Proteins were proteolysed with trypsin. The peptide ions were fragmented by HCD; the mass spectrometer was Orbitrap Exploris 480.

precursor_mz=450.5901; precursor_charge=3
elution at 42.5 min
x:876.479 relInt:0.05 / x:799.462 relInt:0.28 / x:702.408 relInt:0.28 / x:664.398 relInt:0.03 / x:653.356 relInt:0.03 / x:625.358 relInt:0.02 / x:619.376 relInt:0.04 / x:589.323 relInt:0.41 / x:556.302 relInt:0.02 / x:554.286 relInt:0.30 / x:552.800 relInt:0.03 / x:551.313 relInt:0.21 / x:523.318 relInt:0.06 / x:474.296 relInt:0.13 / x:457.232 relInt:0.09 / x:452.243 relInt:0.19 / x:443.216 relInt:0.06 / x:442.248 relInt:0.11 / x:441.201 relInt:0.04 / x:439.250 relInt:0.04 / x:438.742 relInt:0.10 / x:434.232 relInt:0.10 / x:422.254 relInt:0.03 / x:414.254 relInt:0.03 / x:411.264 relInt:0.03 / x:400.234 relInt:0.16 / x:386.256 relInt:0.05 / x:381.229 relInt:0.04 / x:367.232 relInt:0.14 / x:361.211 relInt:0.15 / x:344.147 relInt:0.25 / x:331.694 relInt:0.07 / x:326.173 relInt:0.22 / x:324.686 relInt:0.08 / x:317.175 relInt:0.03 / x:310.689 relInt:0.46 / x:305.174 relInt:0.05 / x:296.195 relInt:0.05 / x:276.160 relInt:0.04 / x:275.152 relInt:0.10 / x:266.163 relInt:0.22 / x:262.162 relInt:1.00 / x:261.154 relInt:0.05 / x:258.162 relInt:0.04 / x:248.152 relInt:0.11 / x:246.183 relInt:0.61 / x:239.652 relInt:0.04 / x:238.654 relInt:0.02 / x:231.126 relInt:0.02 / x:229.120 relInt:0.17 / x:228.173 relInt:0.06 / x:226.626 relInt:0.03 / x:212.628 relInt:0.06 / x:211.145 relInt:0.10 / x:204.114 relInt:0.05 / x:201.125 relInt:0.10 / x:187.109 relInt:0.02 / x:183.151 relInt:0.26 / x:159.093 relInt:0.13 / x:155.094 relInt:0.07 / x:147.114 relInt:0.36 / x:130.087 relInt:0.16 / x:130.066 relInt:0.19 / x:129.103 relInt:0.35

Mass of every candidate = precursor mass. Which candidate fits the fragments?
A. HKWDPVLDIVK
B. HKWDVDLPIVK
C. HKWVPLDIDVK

C, i.e. HKWVPLDIDVK. b and y ions matched in the spectrum: 9 for A, 6 for B and 18 for C.

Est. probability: 99%
Peak annotations: y1-H2O = 129.103, y1-NH3 = 130.087, y1 = 147.114, Imm-W = 159.093, internal PL-CO = 183.151, internal LD-CO = 201.125, internal PL = 211.145, b3^2 = 226.626, y2-H2O = 228.173, internal LD = 229.120, y2 = 246.183, b2-H2O = 248.152, b2 = 266.163, b4^2 = 276.160, b5^2 = 324.686, internal PLD = 326.173, internal DID = 344.147, y3 = 361.211, b6^2 = 381.229, y7^2 = 400.234, internal KWV = 414.254, b3-H2O = 434.232, b7^2 = 438.742, internal DIDV = 443.216, b3 = 452.243, internal LDID = 457.232, y4 = 474.296, a4 = 523.318, b4 = 551.313, b9^2 = 552.800, internal PLDID = 554.286, y5 = 589.323, internal PLDIDV = 653.356, y6 = 702.408, y7 = 799.462, b7 = 876.479